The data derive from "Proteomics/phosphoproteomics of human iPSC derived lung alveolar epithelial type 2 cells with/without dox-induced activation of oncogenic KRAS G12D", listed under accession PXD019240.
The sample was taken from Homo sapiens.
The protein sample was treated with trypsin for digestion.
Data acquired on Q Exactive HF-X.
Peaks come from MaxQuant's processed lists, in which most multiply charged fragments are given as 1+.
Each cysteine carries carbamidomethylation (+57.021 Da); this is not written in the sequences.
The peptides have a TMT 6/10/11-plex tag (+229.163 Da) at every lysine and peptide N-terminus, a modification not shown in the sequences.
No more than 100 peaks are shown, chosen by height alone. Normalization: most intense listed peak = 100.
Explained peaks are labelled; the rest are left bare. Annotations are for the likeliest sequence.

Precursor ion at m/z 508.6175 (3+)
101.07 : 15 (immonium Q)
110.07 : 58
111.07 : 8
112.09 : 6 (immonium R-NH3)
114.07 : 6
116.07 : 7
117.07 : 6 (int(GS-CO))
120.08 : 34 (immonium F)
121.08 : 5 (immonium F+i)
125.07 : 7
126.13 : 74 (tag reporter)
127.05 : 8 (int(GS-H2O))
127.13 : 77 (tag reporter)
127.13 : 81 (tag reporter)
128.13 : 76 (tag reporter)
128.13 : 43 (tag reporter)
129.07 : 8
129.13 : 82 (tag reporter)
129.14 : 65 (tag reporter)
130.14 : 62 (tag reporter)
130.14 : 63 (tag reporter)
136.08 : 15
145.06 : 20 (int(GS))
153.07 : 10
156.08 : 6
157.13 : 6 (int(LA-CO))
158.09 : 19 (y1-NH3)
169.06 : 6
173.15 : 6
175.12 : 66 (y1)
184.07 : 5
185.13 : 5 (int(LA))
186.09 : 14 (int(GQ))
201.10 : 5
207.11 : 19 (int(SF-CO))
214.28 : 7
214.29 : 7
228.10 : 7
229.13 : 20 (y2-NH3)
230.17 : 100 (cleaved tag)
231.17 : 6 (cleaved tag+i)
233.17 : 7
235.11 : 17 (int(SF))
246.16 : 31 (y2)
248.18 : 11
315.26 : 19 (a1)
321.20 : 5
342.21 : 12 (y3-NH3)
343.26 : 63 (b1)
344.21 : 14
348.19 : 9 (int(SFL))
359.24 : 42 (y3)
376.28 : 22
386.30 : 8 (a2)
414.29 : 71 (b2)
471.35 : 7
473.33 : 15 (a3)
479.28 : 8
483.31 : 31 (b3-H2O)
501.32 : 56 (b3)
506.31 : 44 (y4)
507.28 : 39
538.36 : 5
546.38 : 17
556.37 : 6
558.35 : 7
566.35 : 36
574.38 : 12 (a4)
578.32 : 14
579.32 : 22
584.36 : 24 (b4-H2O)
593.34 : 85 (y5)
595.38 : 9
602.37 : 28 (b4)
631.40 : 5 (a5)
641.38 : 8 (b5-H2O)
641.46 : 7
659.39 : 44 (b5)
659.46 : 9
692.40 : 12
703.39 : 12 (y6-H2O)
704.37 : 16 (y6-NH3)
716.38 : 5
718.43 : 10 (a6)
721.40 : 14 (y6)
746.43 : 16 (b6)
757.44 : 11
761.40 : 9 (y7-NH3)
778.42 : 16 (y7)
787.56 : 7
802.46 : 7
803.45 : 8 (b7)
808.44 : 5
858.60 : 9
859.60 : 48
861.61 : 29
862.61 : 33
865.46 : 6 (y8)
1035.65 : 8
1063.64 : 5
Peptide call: LASTGSGQSFLAR
Assignment confidence: confident
Calculated mass: 1522.8306 Da
Precursor error: +0.0 ppm
Bonds covered: 12 of 12
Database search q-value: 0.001
Protein: Protein Hook homolog 3 (HOOK3, Q86VS8)
Observed mass: 1522.831 Da